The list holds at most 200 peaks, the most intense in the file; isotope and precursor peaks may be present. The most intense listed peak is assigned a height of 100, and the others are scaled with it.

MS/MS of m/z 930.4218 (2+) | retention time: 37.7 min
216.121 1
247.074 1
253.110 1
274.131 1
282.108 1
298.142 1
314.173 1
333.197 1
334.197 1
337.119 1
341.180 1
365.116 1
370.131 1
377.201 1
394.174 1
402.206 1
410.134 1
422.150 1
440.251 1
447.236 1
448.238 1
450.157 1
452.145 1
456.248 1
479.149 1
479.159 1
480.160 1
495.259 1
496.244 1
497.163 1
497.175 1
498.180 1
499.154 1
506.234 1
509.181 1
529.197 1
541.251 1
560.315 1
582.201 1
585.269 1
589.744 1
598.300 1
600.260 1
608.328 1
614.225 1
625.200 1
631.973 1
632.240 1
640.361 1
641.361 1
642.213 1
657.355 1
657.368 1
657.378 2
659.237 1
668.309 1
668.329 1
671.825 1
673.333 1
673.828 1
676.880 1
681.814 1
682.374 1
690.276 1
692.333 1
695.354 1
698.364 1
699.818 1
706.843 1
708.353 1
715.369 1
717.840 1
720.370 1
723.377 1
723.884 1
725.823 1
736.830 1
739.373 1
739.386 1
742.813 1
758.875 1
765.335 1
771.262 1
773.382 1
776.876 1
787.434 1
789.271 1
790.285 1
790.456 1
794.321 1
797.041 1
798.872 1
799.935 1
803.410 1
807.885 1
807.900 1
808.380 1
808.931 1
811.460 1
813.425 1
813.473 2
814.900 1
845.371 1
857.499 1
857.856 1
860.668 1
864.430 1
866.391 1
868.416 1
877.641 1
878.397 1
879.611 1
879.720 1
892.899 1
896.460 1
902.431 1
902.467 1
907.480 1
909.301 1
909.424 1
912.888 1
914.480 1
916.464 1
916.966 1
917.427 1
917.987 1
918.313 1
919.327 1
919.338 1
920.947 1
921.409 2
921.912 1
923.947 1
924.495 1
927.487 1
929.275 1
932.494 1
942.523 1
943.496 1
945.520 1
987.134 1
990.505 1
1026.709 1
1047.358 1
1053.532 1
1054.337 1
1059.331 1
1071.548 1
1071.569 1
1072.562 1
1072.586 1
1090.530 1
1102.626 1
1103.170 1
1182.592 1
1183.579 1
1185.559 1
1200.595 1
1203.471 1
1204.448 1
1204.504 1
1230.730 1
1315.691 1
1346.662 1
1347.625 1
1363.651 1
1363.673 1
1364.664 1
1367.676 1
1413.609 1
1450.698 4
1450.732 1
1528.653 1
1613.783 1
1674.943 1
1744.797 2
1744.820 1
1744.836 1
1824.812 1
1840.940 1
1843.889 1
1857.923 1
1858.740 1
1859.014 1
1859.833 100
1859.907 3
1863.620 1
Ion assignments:
y2: 333.197
y3: 447.236
y4: 560.315
y5: 657.368
y6: 813.473
y7: 942.523
y8: 1071.548
y9: 1200.595
y10: 1363.673
y11: 1450.698
y12: 1613.783
y13: 1744.797
b2: 247.074
b3: 410.134
b4: 497.175
b6: 789.271
b7: 918.313
b8: 1047.358
b9: 1203.471
b11: 1413.609
y7-H2O: 924.495
y8-H2O: 1053.532
y9-H2O: 1182.592
y9-NH3: 1183.579
y10-NH3: 1346.662
y10-H2O^2: 673.333
y12-NH3^2: 798.872
b4-H2O: 479.159
b5-H2O: 642.213
b6-H2O: 771.262
precursor-H2O^2: 921.409
precursor: 1859.833
y2 isotope: 334.197
y3 isotope: 448.238
precursor-H2O^2 isotope: 921.912
Interpretation: DMYSYEEERPLNWK (fairly high, 90%)
Modifications: none
Elemental formula: C83H118N20O27S
Monoisotopic mass: 1858.8196 Da
Share of listed intensity explained: 74%
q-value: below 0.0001
Order not fixed by the main ion series: W13-K14

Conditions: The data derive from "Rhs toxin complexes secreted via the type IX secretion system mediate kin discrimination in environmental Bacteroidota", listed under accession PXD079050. Taxonomy: Chryseobacterium nematophagum. Sample conditions: material: culture supernatant (secreted proteins); time: overnight culture; extract: TCA precipitation. Protease used: trypsin. Measured on timsTOF HT.